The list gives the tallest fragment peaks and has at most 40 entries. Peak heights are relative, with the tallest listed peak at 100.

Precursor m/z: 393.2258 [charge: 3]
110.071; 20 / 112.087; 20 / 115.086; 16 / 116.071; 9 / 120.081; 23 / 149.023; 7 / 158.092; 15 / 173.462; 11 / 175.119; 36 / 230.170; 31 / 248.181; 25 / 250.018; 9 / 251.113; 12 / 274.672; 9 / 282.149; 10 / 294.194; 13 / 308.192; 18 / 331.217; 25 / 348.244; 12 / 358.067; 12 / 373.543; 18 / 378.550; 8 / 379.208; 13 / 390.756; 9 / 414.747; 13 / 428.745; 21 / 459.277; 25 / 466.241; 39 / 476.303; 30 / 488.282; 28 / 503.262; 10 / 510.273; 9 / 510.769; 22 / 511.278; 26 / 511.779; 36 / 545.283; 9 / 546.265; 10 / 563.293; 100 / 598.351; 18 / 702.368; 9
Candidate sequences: {"[+229.1629]-TQRPSGFR": "99%"}
Calculated monoisotopic mass: 1176.6566 Da
Precursor mass error: -0.9 ppm
Bond coverage: 7 of 7
Protein match: Interferon-inducible GTPase 5 (IRGC, Q6NXR0)
Protein positions: 179-186
Organism: Homo sapiens
Observed mass: 1176.656 Da
Matched peaks: 175.119 [y1], 379.208 [y3], 466.241 [y4], 563.293 [y5], 282.149 [y5(2+)], 331.217 [b1], 459.277 [b2], 308.192 [b3(2+)], 428.745 [b6(2+)], 158.092 [y1-17], 545.283 [y5-18], 546.265 [y5-17], 702.368 [y6-17], 598.351 [b3-17], 112.087 [immonium R-17], 120.081 [immonium F], 230.170 [whole tag]

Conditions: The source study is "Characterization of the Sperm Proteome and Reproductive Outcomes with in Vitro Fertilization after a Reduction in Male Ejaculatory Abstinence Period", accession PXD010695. The biological source of the sample is Homo sapiens. Experimental condition: material: sperm from semen; clinical group: normal. Digestion was done with trypsin. Data were collected with HCD fragmentation on Orbitrap Fusion.